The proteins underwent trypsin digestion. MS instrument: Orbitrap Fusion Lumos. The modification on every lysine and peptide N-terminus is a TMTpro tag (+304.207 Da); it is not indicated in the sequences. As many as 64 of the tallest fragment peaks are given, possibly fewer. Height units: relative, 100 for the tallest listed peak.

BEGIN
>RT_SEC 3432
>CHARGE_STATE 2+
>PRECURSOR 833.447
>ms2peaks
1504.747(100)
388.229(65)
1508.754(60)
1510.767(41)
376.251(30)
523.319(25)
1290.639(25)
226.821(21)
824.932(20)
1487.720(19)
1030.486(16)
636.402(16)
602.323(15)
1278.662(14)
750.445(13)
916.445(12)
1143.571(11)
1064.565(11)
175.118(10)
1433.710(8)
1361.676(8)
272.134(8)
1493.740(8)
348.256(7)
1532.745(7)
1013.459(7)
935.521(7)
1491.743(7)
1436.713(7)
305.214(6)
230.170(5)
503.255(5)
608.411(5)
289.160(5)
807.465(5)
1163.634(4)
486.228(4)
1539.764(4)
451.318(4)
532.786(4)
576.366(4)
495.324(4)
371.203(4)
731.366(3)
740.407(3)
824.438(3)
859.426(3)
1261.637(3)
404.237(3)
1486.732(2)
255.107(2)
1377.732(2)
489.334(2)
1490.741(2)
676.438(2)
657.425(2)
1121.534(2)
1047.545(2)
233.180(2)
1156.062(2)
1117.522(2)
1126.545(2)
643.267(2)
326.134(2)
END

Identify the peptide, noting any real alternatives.
AFINGQEVDVNR (99%)

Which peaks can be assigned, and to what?
175.118 = y1; 272.134 = y2-NH3; 289.160 = y2; 305.214 = tag ion; 348.256 = a1; 371.203 = y3-NH3; 376.251 = b1; 388.229 = y3; 486.228 = y4-NH3; 495.324 = a2; 503.255 = y4; 523.319 = b2; 602.323 = y5; 608.411 = a3; 636.402 = b3; 731.366 = y6; 750.445 = b4; 807.465 = b5; 824.438 = prec-H2O++; 824.932 = prec-NH3++; 859.426 = y7; 916.445 = y8; 935.521 = b6; 1013.459 = y9-NH3; 1030.486 = y9; 1047.545 = b7-NH3; 1064.565 = b7; 1126.545 = y10-NH3; 1143.571 = y10; 1163.634 = b8; 1261.637 = b9-NH3; 1278.662 = b9; 1290.639 = y11; 1377.732 = b10

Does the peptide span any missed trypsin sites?
No, none.

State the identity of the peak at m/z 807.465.
At m/z 807.465: b5, corresponding to the first 5 residues (AFING), charge 1+.

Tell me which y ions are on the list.
y1, y2, y3, y4, y5, y6, y7, y8, y9, y10 and y11.

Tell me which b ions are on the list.
b1, b2, b3, b4, b5, b6, b7, b8, b9 and b10.